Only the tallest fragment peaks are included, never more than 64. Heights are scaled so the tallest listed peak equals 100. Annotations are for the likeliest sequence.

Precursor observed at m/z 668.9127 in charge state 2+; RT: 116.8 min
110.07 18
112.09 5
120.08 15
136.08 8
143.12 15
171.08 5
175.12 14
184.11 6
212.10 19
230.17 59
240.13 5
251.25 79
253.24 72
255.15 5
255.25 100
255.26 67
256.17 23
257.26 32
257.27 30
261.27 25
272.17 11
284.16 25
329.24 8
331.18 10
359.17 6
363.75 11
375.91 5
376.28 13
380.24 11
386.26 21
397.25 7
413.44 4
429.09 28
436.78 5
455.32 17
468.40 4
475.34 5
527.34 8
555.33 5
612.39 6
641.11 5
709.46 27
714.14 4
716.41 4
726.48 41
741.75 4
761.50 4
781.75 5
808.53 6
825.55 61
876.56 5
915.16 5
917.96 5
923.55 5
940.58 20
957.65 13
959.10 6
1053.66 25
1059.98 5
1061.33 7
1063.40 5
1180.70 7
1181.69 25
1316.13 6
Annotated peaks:
y(1): 175.12
y(2): 272.17
y(4): 726.48
y(5): 825.55
y(6): 940.58
y(7): 1053.66
y(7)(2+): 527.34
y(9)(2+): 612.39
b(2): 171.08
b(3): 284.16
b(4): 397.25
y(2)-NH3: 255.15
y(4)-NH3: 709.46
y(5)-NH3: 808.53
y(6)-NH3: 923.55
a(3): 256.17
immonium R-NH3: 112.09
intact tag: 230.17
Candidates, best first: {"(ac)-AGILDVPK(tmt)PR": "confident"}
Monoisotopic mass: 1335.8077 Da | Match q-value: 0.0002 | Protein's organism: Cyprinodon variegatus | Order not fixed by the main ion series: P7-K8

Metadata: Sample: Cyprinodon variegatus. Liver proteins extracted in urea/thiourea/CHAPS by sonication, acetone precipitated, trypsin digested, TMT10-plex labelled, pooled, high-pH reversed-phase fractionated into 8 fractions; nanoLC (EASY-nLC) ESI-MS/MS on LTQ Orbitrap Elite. Recorded for this sample: run type: fraction series; material: liver; sex: male; TMT mix: 5 ethinyl estradiol 100 ng/L pools and 5 solvent control (DMSO) pools; time: 7 days exposure. Digestion enzyme: trypsin. The experiment used LTQ Orbitrap Elite as its mass spectrometer.